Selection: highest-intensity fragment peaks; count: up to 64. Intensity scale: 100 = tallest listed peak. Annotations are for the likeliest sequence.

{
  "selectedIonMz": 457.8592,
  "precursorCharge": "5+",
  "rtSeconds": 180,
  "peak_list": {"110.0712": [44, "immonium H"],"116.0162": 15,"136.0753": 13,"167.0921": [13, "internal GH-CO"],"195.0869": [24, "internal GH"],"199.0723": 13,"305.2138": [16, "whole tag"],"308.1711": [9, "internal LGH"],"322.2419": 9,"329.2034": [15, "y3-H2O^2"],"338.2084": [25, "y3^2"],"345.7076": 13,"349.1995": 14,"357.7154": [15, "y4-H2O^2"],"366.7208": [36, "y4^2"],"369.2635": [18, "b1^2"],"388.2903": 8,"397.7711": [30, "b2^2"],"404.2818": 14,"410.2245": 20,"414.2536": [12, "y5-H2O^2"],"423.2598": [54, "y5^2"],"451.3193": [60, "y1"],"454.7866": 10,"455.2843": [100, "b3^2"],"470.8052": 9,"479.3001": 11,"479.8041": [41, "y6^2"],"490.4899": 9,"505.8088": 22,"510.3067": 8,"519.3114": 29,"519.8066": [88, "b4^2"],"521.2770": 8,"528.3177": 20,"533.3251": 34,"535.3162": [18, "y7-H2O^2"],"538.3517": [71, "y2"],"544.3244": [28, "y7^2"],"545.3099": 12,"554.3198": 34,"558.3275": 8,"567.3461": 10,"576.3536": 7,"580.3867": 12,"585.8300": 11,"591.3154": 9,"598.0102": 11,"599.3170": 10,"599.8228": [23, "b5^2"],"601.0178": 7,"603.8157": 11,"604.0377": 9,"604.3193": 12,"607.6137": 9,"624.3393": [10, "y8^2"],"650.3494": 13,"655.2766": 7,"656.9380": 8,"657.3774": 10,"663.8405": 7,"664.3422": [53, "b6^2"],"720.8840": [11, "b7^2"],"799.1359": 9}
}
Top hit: [TMTpro]-K[TMTpro]GDEC[Carbamidomethyl]ELLGHSK[TMTpro]
Confidence: 99%
Modifications: a TMTpro tag on the N-terminus, a TMTpro tag on K1, carbamidomethylation on C5 and a TMTpro tag on K12
Matched intensity: 62%
Bond coverage: 11 of 11
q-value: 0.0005
Species: Homo sapiens
Precursor neutral mass: 2284.260 Da

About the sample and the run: Derived from Homo sapiens. Enzyme used for proteolysis: trypsin. Acquired on Orbitrap Astral with HCD.